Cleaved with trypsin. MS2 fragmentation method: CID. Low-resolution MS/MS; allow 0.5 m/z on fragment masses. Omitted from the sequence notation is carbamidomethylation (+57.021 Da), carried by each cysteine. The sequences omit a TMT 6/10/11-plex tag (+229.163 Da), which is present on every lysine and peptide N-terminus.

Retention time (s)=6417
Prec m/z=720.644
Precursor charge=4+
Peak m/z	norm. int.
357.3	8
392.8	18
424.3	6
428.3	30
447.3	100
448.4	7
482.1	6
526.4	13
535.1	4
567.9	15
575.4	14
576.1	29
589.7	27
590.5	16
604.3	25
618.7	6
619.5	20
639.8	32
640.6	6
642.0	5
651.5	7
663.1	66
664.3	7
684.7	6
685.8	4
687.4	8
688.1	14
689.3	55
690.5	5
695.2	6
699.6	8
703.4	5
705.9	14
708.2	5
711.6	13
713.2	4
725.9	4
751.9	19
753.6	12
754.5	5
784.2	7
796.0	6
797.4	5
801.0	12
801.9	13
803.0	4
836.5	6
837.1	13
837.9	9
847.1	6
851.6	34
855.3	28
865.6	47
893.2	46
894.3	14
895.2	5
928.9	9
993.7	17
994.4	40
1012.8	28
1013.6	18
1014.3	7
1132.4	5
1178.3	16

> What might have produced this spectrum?
AVQGGAAAPVVGAVQPVPGMPPMPQAPR 99%

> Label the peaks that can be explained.
| m/z | ion |
|---|---|
| 893.2 | y8 |
| 447.3 | y8²⁺ |
| 1178.3 | y11 |
| 589.7 | y11²⁺ |
| 751.9 | y14²⁺ |
| 865.6 | y17²⁺ |
| 1012.8 | y20²⁺ |
| 713.2 | b6 |
| 784.2 | b7 |
| 392.8 | b7²⁺ |
| 855.3 | b8 |
| 689.3 | b14²⁺ |
| 753.6 | b15²⁺ |
| 851.6 | b17²⁺ |
| 928.9 | b19²⁺ |
| 994.4 | b20²⁺ |
| 695.2 | b6-H2O |
| 639.8 | b13²⁺ or y12²⁺ |
| 801.9 | b16²⁺ or y15²⁺ |
| 837.1 | y16²⁺ or b8-H2O |
| 894.3 | y8+i |

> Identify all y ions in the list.
y8, y11, y14, y17 and y20.